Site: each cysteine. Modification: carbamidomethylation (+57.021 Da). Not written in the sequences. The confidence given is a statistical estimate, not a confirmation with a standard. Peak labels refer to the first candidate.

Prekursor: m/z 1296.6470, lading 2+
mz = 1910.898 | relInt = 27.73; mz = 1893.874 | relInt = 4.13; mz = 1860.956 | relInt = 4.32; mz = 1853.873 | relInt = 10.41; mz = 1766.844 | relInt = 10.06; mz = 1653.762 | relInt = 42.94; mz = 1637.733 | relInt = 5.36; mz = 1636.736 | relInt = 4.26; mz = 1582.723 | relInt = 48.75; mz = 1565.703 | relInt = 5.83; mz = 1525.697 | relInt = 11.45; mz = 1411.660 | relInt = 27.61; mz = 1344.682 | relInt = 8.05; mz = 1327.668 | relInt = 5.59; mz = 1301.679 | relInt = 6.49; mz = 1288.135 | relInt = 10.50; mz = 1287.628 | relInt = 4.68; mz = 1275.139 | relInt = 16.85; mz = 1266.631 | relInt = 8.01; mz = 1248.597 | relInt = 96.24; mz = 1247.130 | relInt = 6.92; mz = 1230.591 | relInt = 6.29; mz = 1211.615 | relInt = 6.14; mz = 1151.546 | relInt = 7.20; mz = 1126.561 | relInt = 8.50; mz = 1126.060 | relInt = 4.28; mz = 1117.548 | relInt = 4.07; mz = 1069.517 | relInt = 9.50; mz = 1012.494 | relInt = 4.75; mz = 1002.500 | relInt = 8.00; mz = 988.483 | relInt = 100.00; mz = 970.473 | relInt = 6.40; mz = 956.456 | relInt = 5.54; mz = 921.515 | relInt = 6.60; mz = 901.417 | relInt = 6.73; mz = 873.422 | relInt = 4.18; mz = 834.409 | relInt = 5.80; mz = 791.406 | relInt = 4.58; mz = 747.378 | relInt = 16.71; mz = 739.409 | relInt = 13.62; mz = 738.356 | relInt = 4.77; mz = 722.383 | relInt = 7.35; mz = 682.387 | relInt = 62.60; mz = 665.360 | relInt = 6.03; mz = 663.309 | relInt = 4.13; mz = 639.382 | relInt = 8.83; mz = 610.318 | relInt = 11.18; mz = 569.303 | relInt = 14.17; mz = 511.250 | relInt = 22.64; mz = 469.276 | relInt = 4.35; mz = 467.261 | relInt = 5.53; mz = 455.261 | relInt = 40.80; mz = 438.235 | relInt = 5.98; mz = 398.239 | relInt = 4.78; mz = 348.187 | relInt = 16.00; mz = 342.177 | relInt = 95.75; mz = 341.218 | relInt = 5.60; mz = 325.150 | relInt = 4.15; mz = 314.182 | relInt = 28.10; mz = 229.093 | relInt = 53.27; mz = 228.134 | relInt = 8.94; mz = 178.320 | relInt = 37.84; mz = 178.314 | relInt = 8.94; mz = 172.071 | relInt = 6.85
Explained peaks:
348.187  y4
511.250  y5 +Y
610.318  y6 +V
747.378  y7 +H
834.409  y8 +S
988.483  y10 +PG
1151.546  y11 +Y
1248.597  y12 +P
1411.660  y13 +Y
1525.697  y14 +N
1582.723  y15 +G
1653.762  y16 +A
1766.844  y17 +I
1853.873  y18 +S
1910.898  y19 +G
1012.494  y20^2 +L
1069.517  y21^2 +N
1126.060  y22^2 +I
172.071  b2 +(+43.01)-GA
229.093  b3 +G
342.177  b4 +I
455.261  b5 +I
569.303  b6 +N
682.387  b7 +L
739.409  b8 +G
1344.682  b14
873.422  y9-H2O
970.473  y10-H2O
1230.591  y12-H2O
1565.703  y15-NH3
1636.736  y16-NH3
1893.874  y19-NH3
1117.548  y22-NH3^2
665.360  b7-NH3
722.383  b8-NH3
921.515  b10-H2O
1327.668  b14-NH3
314.182  a4
1287.628  precursor-H2O^2
1288.135  precursor-NH3^2
228.134  internal IN
341.218  internal IIN
398.239  internal GIIN
1126.561  y22^2 13C
1637.733  y16-NH3 13C
Rank 1: (+43.01)-GAGIINLGSIAGNYPYPGSHVYGGSK
Estimated confidence: highly likely
Competing matches: none found
PTMs: carbamylation on the N-terminus; Chemical formula: C116H174N32O36; Calculated mass: 2591.2769 Da; Mass error: +1.0 ppm; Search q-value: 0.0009; Neutral mass: 2591.279 Da

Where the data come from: Sample conditions: organism: Homo sapiens; method: Orbitrap Fusion Lumos, trypsin digest, EThcD. Proteins were cut into peptides with trypsin. Fragmentation mode: HCD.